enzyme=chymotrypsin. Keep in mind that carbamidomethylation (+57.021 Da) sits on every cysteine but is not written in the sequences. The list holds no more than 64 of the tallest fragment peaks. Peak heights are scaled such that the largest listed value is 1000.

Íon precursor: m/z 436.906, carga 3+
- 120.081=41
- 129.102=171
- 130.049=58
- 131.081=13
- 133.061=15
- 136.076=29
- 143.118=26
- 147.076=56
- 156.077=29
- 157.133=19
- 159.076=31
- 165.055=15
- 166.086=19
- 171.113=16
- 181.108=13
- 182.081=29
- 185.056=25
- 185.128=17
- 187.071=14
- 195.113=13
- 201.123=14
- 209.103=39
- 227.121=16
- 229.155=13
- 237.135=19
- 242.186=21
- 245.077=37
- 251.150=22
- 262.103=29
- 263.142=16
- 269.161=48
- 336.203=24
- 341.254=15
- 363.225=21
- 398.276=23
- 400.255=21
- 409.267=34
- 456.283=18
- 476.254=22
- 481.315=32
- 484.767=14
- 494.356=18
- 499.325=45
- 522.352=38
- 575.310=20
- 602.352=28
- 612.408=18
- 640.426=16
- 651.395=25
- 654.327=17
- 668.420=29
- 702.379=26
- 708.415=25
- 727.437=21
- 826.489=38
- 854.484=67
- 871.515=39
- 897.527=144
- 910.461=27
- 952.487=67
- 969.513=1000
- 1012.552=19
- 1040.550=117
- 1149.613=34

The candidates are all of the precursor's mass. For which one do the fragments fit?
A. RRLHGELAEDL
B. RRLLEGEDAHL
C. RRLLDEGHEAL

Select B (RRLLEGEDAHL). b and y ions with a match: 0 for A, 6 for B and 0 for C.

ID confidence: high, 99%
Fragment assignments:
159.076: int(EG-CO)
181.108: int(AH-CO)
187.071: int(EG)
209.103: int(AH)
245.077: int(ED)
251.150: y2-H2O
269.161: y2
363.225: b6++
409.267: b3-NH3
476.254: b8-H2O++
522.352: b4-NH3
640.426: a5
651.395: b5-NH3
668.420: b5
708.415: b6-NH3
826.489: a7
854.484: b7
952.487: b8-NH3
969.513: b8
1012.552: a9
1040.550: b9